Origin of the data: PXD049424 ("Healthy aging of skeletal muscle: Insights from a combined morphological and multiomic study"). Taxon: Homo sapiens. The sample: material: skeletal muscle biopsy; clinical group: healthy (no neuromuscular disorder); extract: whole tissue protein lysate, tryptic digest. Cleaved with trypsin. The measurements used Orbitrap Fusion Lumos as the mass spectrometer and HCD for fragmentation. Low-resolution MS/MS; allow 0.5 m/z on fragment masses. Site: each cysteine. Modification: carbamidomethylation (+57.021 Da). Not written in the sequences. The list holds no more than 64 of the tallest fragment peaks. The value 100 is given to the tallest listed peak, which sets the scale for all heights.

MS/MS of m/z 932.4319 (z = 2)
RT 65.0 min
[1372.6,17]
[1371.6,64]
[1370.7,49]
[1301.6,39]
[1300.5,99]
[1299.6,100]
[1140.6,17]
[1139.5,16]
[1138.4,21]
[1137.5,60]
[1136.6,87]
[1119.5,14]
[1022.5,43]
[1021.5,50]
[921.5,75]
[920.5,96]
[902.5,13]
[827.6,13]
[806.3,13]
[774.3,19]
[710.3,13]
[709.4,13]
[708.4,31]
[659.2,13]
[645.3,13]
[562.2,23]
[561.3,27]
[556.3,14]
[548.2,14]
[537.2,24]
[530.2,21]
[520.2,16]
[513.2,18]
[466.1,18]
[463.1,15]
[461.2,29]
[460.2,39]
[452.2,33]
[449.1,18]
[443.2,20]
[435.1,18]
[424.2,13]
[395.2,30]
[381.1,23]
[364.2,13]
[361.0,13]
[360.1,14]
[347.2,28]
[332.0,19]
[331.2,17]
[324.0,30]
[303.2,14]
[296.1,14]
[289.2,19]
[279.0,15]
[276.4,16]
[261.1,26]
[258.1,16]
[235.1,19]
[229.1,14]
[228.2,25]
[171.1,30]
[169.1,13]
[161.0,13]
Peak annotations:
ion	m/z
b(2)	171.1
y(2)-18	258.1
a(3)	303.2
b(3)	331.2
y(3)	347.2
y(4)-17	443.2
y(4)	460.2
a(4)	466.1
a(5)	537.2
y(5)	561.3
y(6)	708.4
y(6) iso1	709.4
y(7)-17	806.3
y(8)-18	902.5
y(8)	920.5
y(9)	1021.5
y(10)-17	1119.5
y(10)	1136.6
y(10) iso1	1137.5
y(11)	1299.6
y(11) iso1	1300.5
y(12)	1370.7
Assignment: IGCYAYDTPDFTLAEK
How sure: 99%
Formula: C84H122N18O28S
Precursor error: +5.1 ppm
Source protein: Nebulin (NEB, P20929)
Protein positions: 7047-7062